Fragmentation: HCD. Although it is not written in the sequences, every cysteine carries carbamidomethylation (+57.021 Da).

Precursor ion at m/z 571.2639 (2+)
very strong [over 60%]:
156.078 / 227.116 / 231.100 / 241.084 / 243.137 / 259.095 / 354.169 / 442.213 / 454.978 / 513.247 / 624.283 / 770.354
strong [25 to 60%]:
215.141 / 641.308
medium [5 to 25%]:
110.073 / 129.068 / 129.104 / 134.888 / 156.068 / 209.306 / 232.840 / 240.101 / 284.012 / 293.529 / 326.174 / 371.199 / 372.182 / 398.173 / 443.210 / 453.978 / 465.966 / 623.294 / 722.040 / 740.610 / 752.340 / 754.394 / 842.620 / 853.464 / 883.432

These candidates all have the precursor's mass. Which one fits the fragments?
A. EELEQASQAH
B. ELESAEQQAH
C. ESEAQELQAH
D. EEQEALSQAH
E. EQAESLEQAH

Which one? A, EELEQASQAH.

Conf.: 99%
Assignments:
* 259.10 = b2
* 624.28 = y6-NH3
* 513.25 = y5
* 770.35 = y7
* 156.08 = y1
* 442.21 = y4
* 231.10 = a2
* 354.17 = b3-H2O
* 241.08 = b2-H2O
* 243.14 = int. EL
* 227.12 = y2
* 215.14 = int. EL-CO
* 641.31 = y6
* 883.43 = y8
* 752.34 = y7-H2O
* 110.07 = imm H
* 372.18 = b3
* 371.20 = int. LEQ
* 623.29 = y6-H2O